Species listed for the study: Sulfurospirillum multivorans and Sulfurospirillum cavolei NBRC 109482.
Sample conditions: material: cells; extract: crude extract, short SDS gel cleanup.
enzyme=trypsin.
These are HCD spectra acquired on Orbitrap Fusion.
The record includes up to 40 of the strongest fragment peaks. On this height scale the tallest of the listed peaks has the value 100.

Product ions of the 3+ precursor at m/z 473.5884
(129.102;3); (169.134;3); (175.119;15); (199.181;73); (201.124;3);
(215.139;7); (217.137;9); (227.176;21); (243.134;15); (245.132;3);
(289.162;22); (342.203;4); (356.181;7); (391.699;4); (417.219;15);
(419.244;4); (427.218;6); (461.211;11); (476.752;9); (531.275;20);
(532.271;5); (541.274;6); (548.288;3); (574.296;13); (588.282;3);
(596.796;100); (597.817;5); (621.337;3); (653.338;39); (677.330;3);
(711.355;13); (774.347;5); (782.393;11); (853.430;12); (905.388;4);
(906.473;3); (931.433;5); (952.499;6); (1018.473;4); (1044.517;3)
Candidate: LLMLDREEMLR
Reliability: confident
Modified residues: none | Chemical formula: C60H107N17O18S2 | Share of listed intensity explained: 63% | Backbone bonds with an ion: 8 of 10 | Protein's organism: Sulfurospirillum multivorans | Observed mass: 1417.743 Da
What each peak is: [(175.119, "y1"), (419.244, "y3"), (548.288, "y4"), (677.330, "y5"), (417.219, "y6^2"), (531.275, "y8^2"), (596.796, "y9^2"), (653.338, "y10^2"), (227.176, "b2"), (931.433, "y7-NH3"), (1044.517, "y8-NH3"), (588.282, "y9-NH3^2"), (199.181, "a2"), (217.137, "internal LM-CO"), (245.132, "internal LM")]
Probable second peptide in the scan: LILEVAAHLGDNR, 3+, precursor 474.27. Ions: y2 289.162, y4 461.211, y5 574.296, y6 711.355, y7 782.393, y8 853.430, y9 952.499